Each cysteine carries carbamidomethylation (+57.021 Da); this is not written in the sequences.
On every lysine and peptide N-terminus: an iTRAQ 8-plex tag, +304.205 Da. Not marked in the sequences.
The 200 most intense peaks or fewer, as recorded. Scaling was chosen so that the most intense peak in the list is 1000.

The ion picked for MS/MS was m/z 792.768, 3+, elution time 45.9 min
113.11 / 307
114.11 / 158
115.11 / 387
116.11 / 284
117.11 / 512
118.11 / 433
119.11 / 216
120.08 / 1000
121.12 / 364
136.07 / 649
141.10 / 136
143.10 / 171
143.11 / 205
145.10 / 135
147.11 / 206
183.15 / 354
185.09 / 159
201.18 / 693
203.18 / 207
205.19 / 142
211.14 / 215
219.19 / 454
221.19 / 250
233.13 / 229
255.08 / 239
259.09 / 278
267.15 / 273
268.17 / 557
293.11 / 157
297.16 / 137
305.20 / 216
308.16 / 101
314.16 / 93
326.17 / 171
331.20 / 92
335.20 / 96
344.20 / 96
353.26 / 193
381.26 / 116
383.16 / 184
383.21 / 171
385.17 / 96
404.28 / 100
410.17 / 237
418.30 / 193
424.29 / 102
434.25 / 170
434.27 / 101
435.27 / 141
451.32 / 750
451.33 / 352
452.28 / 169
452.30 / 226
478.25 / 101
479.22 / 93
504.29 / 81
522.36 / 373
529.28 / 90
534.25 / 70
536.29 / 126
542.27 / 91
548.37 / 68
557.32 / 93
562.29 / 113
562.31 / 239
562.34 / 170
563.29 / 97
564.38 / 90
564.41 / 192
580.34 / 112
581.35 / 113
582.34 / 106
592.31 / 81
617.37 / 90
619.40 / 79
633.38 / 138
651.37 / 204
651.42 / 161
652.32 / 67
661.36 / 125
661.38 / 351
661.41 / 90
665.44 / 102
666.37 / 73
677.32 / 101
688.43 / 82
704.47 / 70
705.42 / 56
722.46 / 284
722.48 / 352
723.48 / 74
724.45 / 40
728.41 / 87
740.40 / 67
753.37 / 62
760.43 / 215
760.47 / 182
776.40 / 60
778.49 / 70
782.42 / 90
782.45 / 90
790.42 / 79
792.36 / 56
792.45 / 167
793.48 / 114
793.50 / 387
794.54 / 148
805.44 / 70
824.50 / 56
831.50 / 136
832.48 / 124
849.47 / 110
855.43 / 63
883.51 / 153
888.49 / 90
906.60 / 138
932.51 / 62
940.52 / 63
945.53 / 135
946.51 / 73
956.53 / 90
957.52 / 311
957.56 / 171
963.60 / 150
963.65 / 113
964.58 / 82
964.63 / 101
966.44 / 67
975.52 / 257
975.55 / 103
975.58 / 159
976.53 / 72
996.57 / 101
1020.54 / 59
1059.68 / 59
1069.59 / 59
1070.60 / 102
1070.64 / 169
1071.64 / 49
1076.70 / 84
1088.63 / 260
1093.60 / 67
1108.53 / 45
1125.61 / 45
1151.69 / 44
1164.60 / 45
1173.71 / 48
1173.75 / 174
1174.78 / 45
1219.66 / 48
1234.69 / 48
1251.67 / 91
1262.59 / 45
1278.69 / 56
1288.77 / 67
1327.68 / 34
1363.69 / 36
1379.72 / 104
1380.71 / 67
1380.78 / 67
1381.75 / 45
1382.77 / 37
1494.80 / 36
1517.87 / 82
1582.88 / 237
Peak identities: y_1 (451.32), y_2 (522.36), y_4 (782.45), y_6 (996.57), y_7 (1125.61), b_1 (434.25), b_2 (562.31), b_3 (661.38), b_5 (831.50), b_6 (888.49), b_7 (975.55), b_8 (1088.63), b_9 (1251.67), y_4-17(2+) (383.21), y_13-18(2+) (849.47), b_7-18 (957.52), b_8-18 (1070.60), b_10-17 (1363.69), a_3 (633.38), imm(Y) (136.07), tag reporter (113.11), tag reporter (114.11), tag reporter (115.11), tag reporter (116.11), tag reporter (117.11), tag reporter (118.11), tag reporter (119.11), tag reporter (121.12)
Rank 1: EQVVAGSIYEITMEAK
Estimated confidence: confident, 99%
Lower-ranked matches: n/a
Modified residues: only the fixed ones
Calculated mass: 2375.2868 Da
Matched intensity: 27%
Observed mass: 2375.282 Da
Order not fixed by the main ion series: V4-A5, I11-T12, M13-E14

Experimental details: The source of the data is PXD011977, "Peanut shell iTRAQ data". Taxonomy: Arachis hypogaea. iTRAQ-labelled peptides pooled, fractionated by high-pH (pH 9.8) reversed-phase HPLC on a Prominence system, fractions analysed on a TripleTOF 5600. Experimental condition: run type: fraction series; material: shell; extract: high-pH reversed-phase peptide fraction; itraq channels: mixed treatment conditions. The sample was digested using trypsin. Recorded on TripleTOF 5600.